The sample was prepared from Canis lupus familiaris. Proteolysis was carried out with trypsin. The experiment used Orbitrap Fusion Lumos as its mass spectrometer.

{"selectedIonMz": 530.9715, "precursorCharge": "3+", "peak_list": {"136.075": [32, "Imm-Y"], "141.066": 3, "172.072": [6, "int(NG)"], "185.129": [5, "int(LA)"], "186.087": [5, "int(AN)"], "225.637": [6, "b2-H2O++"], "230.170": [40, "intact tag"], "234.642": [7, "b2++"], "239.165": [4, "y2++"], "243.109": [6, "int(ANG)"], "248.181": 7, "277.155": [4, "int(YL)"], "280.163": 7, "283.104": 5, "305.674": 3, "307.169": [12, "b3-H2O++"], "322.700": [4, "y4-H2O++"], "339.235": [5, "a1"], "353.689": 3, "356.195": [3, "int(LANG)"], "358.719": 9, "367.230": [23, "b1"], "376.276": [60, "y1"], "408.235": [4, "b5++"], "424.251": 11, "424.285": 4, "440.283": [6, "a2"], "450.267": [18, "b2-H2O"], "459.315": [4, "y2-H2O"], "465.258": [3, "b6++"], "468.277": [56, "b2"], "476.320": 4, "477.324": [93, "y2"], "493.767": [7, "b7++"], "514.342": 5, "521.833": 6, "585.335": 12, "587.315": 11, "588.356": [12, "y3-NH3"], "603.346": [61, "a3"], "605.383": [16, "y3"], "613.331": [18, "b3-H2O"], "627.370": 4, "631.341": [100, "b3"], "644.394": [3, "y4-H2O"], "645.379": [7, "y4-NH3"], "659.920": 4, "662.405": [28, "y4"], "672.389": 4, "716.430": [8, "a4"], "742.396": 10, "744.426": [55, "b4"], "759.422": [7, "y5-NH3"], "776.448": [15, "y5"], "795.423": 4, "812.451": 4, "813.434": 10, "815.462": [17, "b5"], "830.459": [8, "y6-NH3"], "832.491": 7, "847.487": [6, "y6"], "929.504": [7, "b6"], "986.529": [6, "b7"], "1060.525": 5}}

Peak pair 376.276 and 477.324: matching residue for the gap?
The step is 101.048; threonine (T) has residue mass 101.048 and matches it.

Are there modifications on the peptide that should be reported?
Yes. Mods: a TMT 6/10/11-plex tag on the N-terminus and a TMT 6/10/11-plex tag on K10.

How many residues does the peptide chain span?
Its length is 10 residues.

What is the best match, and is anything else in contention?
1. (+229.16)-HTYLANGQTK(+229.16) (confident)